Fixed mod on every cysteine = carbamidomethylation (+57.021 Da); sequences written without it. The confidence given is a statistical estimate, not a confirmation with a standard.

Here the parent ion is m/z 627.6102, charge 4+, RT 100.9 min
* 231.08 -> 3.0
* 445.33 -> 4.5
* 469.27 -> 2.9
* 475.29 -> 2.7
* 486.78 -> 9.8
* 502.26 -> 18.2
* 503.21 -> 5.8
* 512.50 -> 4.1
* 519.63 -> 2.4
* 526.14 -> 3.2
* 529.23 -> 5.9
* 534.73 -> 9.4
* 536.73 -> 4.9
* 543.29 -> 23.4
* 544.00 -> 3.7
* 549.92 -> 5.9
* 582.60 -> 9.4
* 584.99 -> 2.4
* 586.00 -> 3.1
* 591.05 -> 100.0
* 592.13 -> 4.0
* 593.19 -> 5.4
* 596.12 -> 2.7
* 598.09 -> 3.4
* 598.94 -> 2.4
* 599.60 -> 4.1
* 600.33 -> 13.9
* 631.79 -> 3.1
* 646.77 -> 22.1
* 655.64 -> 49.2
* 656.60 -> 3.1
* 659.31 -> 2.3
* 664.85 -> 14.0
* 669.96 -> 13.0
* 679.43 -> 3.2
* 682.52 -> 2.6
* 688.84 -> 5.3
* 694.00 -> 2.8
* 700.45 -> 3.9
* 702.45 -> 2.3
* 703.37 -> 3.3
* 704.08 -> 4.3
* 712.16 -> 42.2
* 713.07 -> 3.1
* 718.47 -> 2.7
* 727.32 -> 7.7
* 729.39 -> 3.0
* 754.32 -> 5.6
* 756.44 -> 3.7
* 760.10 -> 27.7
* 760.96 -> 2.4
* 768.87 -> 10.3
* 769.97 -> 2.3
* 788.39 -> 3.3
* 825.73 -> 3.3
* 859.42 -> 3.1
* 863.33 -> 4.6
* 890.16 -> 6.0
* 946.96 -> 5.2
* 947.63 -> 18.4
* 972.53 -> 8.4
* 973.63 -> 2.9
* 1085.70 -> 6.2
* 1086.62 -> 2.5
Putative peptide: TEVSNKAELLLEPLKLNLGGNVR
ID confidence: confident
Modifications: none; Elemental formula: C110H191N31O35; Calculated mass: 2506.4119 Da; Mass error: -0.1 ppm; Explained intensity: 62%; Backbone bonds with an ion: 10 of 22; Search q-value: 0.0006; Measured neutral mass: 2506.412 Da
Peak assignments:
* 231.08 -> 3.0 b2
* 445.33 -> 4.5 y4
* 469.27 -> 2.9 ?
* 475.29 -> 2.7 ?
* 486.78 -> 9.8 b9++
* 502.26 -> 18.2 y5
* 503.21 -> 5.8 y5 13C
* 512.50 -> 4.1 ?
* 519.63 -> 2.4 ?
* 526.14 -> 3.2 ?
* 529.23 -> 5.9 ?
* 534.73 -> 9.4 ?
* 536.73 -> 4.9 ?
* 543.29 -> 23.4 b10++
* 544.00 -> 3.7 ?
* 549.92 -> 5.9 ?
* 582.60 -> 9.4 y11-NH3++
* 584.99 -> 2.4 ?
* 586.00 -> 3.1 ?
* 591.05 -> 100.0 y11++
* 592.13 -> 4.0 ?
* 593.19 -> 5.4 ?
* 596.12 -> 2.7 ?
* 598.09 -> 3.4 ?
* 598.94 -> 2.4 ?
* 599.60 -> 4.1 ?
* 600.33 -> 13.9 b11++
* 631.79 -> 3.1 ?
* 646.77 -> 22.1 y12-H2O++ or y12-NH3++
* 655.64 -> 49.2 y12++
* 656.60 -> 3.1 ?
* 659.31 -> 2.3 b6
* 664.85 -> 14.0 b12++
* 669.96 -> 13.0 ?
* 679.43 -> 3.2 ?
* 682.52 -> 2.6 ?
* 688.84 -> 5.3 ?
* 694.00 -> 2.8 ?
* 700.45 -> 3.9 ?
* 702.45 -> 2.3 ?
* 703.37 -> 3.3 ?
* 704.08 -> 4.3 ?
* 712.16 -> 42.2 y13++
* 713.07 -> 3.1 ?
* 718.47 -> 2.7 ?
* 727.32 -> 7.7 ?
* 729.39 -> 3.0 y7
* 754.32 -> 5.6 ?
* 756.44 -> 3.7 ?
* 760.10 -> 27.7 ?
* 760.96 -> 2.4 ?
* 768.87 -> 10.3 y14++
* 769.97 -> 2.3 ?
* 788.39 -> 3.3 ?
* 825.73 -> 3.3 ?
* 859.42 -> 3.1 b8
* 863.33 -> 4.6 ?
* 890.16 -> 6.0 ?
* 946.96 -> 5.2 ?
* 947.63 -> 18.4 ?
* 972.53 -> 8.4 b9
* 973.63 -> 2.9 b9 13C
* 1085.70 -> 6.2 b10
* 1086.62 -> 2.5 b10 13C

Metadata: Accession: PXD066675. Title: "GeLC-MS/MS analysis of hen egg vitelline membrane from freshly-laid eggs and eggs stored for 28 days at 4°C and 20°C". Sample from Gallus gallus. Conditions of this sample: strain: Lohmann Tradition laying hens; material: egg vitelline membrane; time: 0 days (freshly laid); treatment: none (freshly laid). The protein sample was treated with trypsin for digestion. The instrument was LTQ Orbitrap Velos. Fragment masses are of low resolution, good to about 0.5 m/z.